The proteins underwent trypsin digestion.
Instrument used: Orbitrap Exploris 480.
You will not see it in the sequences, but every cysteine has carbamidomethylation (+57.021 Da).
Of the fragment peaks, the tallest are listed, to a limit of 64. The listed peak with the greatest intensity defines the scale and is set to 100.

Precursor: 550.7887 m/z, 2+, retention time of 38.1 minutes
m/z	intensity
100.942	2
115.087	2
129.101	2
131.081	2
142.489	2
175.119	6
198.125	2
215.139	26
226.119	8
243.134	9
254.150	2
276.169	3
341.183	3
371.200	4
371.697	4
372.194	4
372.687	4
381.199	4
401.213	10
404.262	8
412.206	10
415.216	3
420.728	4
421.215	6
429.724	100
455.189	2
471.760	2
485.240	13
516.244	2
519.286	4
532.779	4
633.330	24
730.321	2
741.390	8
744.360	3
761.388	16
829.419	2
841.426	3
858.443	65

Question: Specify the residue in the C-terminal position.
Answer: R, that is, arginine.

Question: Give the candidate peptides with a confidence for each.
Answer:
#1 LEPQNDKTR (0.99)

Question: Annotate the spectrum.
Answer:
| m/z | ion |
|---|---|
| 175.119 | y(1) |
| 276.169 | y(2) |
| 404.262 | y(3) |
| 519.286 | y(4) |
| 633.330 | y(5) |
| 761.388 | y(6) |
| 381.199 | y(6)++ |
| 858.443 | y(7) |
| 429.724 | y(7)++ |
| 243.134 | b(2) |
| 744.360 | y(6)-NH3 |
| 372.194 | y(6)-H2O++ |
| 372.687 | y(6)-NH3++ |
| 841.426 | y(7)-NH3 |
| 421.215 | y(7)-NH3++ |
| 485.240 | y(8)-H2O++ |
| 215.139 | a(2) |
| 198.125 | int PQ-CO |
| 226.119 | int PQ |
| 455.189 | int PQND |

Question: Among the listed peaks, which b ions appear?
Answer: b2.

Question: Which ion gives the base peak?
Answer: Peak at m/z 429.724, assigned y(7)++: the last 7 residues (PQNDKTR), charge 2+.

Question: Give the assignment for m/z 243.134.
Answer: m/z 243.134 = b(2); the first 2 residues (LE), charge 1+.

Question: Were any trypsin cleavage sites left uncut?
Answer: Missed sites: 1, after K7.